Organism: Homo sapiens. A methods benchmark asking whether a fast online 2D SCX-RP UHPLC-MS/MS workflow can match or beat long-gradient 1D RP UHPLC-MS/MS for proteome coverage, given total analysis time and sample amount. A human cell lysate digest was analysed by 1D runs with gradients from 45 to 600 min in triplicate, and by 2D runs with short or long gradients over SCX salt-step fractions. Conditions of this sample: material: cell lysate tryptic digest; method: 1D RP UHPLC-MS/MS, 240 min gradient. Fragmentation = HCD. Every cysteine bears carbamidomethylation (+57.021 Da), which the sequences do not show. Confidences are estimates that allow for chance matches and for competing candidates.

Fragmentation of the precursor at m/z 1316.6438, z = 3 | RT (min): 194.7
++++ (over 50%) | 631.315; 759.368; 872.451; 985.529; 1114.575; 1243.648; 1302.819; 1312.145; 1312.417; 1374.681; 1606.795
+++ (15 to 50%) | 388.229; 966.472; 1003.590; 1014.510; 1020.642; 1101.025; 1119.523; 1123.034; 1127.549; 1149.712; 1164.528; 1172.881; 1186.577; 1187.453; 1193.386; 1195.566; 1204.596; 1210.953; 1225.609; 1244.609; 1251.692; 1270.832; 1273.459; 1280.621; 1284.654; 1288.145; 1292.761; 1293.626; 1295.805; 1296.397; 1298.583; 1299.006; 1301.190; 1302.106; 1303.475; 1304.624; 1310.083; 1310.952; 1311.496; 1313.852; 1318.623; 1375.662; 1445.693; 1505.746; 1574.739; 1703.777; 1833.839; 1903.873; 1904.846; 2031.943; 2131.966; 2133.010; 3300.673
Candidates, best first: {"LIGQGAHVGAVNSEGDTPLDIAEEEAMEELLQNEVNR": "90%"}
Calculated mass: 3946.8855 Da
Share of listed intensity explained: 42%
Bonds covered: 17 of 36
Protein: Protein phosphatase 1 regulatory subunit 12A (PPP1R12A, O14974)
Species: Homo sapiens
Order taken from the database: L1-D16, A22-E23, N33-E34, V35-R37
Marked peaks: y7+ 872.451, y6+ 759.368, y5+ 631.315, b17+ 1606.795, y10+ 1243.648, y11+ 1374.681, y9+ 1114.575, y8+ 985.529, b16+ 1505.746, y12+ 1445.693, y16+ 1903.873, y18+ 2131.966, y14+ 1703.777, y19++ 1123.034, y10-H2O+ 1225.609, y13+ 1574.739, parent-NH3+++ 1310.952, b20++ 966.472, y3+ 388.229, b21-NH3++ 1014.510